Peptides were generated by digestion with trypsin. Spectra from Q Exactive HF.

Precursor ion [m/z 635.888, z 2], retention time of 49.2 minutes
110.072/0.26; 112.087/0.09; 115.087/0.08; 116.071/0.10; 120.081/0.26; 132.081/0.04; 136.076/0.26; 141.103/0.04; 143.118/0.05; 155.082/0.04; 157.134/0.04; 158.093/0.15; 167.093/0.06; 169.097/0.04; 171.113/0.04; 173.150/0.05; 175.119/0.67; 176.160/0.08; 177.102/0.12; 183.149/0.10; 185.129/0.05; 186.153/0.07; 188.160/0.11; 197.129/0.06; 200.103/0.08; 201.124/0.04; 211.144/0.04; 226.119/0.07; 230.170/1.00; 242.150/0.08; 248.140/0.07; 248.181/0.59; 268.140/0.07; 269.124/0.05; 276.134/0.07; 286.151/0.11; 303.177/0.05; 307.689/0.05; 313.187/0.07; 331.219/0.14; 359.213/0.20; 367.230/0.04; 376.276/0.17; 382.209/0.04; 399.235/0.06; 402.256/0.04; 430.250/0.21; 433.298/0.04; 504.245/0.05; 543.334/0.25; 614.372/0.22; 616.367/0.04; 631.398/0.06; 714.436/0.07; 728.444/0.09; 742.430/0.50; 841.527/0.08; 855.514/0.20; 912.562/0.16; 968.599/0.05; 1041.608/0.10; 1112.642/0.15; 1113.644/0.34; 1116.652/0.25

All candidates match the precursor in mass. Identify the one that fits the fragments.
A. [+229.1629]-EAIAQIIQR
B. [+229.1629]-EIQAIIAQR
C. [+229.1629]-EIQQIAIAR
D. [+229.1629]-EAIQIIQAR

Final answer: A, [+229.1629]-EAIAQIIQR.

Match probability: 99%
Peaks accounted for:
* 112.087 = immonium R-NH3
* 158.093 = y1-NH3
* 175.119 = y1
* 230.170 = whole tag
* 286.151 = y2-NH3
* 303.177 = y2
* 313.187 = int IAQ
* 331.219 = a1
* 359.213 = b1
* 399.235 = y3-NH3
* 402.256 = a2
* 430.250 = b2
* 543.334 = b3
* 614.372 = b4
* 714.436 = a5
* 728.444 = y6
* 742.430 = b5
* 841.527 = y7
* 855.514 = b6
* 912.562 = y8
* 968.599 = b7